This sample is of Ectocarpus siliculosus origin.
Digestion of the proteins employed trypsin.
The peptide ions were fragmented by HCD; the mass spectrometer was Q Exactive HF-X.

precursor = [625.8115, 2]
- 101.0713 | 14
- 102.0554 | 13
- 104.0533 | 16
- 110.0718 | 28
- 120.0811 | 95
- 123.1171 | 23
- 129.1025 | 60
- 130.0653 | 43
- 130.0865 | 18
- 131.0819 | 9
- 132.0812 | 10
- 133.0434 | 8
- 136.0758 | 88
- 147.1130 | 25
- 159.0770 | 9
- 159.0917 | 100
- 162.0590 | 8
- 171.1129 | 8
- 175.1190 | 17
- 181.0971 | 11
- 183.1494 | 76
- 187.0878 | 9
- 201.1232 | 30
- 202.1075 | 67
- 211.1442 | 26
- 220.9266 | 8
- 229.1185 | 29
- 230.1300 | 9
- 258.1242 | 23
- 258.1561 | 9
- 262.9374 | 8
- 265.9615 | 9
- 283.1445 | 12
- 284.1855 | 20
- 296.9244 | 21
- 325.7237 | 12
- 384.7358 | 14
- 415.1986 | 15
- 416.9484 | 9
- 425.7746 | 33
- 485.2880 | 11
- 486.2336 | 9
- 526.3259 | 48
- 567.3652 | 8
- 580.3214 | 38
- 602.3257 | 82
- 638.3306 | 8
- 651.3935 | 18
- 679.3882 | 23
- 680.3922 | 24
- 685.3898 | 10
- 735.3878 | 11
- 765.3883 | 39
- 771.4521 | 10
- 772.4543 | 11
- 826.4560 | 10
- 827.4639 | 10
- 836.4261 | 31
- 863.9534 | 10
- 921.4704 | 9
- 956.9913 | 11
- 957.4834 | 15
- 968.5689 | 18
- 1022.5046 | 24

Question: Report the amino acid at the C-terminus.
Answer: R (arginine).

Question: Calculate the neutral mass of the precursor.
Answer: 1249.608 Da; that is (m/z − 1.00728) times 2.

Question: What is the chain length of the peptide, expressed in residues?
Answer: It has 10 residues.

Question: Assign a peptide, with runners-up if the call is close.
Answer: VEWAYPTQTR (confidence 99%)

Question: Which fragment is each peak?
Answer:
175.1190: y1
602.3257: y5
765.3883: y6
836.4261: y7
1022.5046: y8
229.1185: b2
415.1986: b3
486.2336: b4
258.1561: y2-H2O
201.1232: a2
101.0713: Q immonium
102.0554: E immonium
136.0758: Y immonium
159.0917: W immonium

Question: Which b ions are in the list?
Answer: b2, b3 and b4.